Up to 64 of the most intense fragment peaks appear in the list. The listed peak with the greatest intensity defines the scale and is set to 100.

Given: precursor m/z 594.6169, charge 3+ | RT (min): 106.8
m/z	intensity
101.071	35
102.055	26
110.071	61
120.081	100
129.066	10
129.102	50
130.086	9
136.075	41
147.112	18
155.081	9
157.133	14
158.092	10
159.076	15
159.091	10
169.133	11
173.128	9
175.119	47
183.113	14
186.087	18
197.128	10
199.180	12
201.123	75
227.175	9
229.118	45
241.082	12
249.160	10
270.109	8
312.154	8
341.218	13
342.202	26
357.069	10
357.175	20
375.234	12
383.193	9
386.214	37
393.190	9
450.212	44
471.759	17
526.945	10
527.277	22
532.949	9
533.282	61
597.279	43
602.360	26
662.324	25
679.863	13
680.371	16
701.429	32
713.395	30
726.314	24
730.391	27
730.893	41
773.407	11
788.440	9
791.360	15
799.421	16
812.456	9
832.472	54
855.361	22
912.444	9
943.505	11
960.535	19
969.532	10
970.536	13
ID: LDILDTAGQEEFGAM(+15.99)R (prob. 99%)
Chemical formula: C75H120N20O28S
Monoisotopic mass: 1780.8302 Da
Precursor mass error: -0.7 ppm
Matched intensity: 42%
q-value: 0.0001
Neutral mass: 1780.829 Da
Interpreted peaks:
101.071	35	imm. Q
102.055	26	imm. E
110.071	61	unknown
120.081	100	imm. F
129.066	10	unknown
129.102	50	unknown
130.086	9	unknown
136.075	41	unknown
147.112	18	unknown
155.081	9	unknown
157.133	14	unknown
158.092	10	y1-NH3
159.076	15	unknown
159.091	10	unknown
169.133	11	unknown
173.128	9	unknown
175.119	47	y1
183.113	14	unknown
186.087	18	unknown
197.128	10	unknown
199.180	12	unknown
201.123	75	a2
227.175	9	unknown
229.118	45	b2
241.082	12	unknown
249.160	10	unknown
270.109	8	unknown
312.154	8	unknown
341.218	13	unknown
342.202	26	b3
357.069	10	unknown
357.175	20	unknown
375.234	12	unknown
383.193	9	unknown
386.214	37	unknown
393.190	9	y3
450.212	44	y4
471.759	17	unknown
526.945	10	unknown
527.277	22	unknown
532.949	9	unknown
533.282	61	y5-CH4SO
597.279	43	y5
602.360	26	unknown
662.324	25	y6-CH4SO
679.863	13	unknown
680.371	16	unknown
701.429	32	unknown
713.395	30	unknown
726.314	24	y6
730.391	27	unknown
730.893	41	unknown
773.407	11	unknown
788.440	9	unknown
791.360	15	y7-CH4SO
799.421	16	b8
812.456	9	unknown
832.472	54	unknown
855.361	22	y7
912.444	9	unknown
943.505	11	unknown
960.535	19	unknown
969.532	10	unknown
970.536	13	unknown
Likely interfering peptide: RTGAIVDVPVGEELLGR [z=3] - b4 386.214, b7 713.395, b8 812.456, y9 969.532

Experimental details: The biological material was derived from Mus musculus. The sample: genotype: wild type; material: spleen; extract: integral membrane fraction (carbonate-extracted); time: adult. Digestion protease: trypsin.